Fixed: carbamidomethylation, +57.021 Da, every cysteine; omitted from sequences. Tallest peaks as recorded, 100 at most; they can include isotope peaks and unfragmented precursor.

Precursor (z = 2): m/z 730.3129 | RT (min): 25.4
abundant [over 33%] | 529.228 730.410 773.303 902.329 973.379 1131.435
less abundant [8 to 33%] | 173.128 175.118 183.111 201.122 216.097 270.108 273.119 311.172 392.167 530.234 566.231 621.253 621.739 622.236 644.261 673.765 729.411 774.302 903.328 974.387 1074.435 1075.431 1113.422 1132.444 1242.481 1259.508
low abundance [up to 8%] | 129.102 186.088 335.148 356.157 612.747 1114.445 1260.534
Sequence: LSQGTAEEDHGCR (prob. 99%)
Error: -3.1 ppm
Intensity explained: 89%
Backbone bonds with an ion: 12 of 12
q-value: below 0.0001
From protein: C-type mannose receptor 2 (Mrc2, Q4TU93)
Observed mass: 1458.611 Da
Order not shown by the fragments: none
Marked peaks: y1 = 175.118 | y2 = 335.148 | y3 = 392.167 | y4 = 529.228 | y5 = 644.261 | y6 = 773.303 | y7 = 902.329 | y8 = 973.379 | y9 = 1074.435 | y10 = 1131.435 | y10(2+) = 566.231 | y11 = 1259.508 | y12(2+) = 673.765 | b2 = 201.122 | y10-H2O = 1113.422 | y11-NH3 = 1242.481 | y11-H2O(2+) = 621.253 | y11-NH3(2+) = 621.739 | b2-H2O = 183.111 | b3-H2O = 311.172 | a2 = 173.128 | internal QG = 186.088 | internal SQ = 216.097 | internal SQG = 273.119 | y4 13C = 530.234 | y11-NH3(2+) 13C = 622.236 | y6 13C = 774.302 | y7 13C = 903.328 | y8 13C = 974.387 | y9 13C = 1075.431 | y10 13C = 1132.444

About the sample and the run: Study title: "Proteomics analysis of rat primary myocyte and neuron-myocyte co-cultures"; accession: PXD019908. Organism(s): Rattus norvegicus. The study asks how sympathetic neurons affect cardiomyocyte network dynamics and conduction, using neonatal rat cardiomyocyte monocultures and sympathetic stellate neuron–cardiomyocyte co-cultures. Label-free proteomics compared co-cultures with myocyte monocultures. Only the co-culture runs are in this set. Proteolysis was carried out with trypsin. Mass spectrometer: Q Exactive.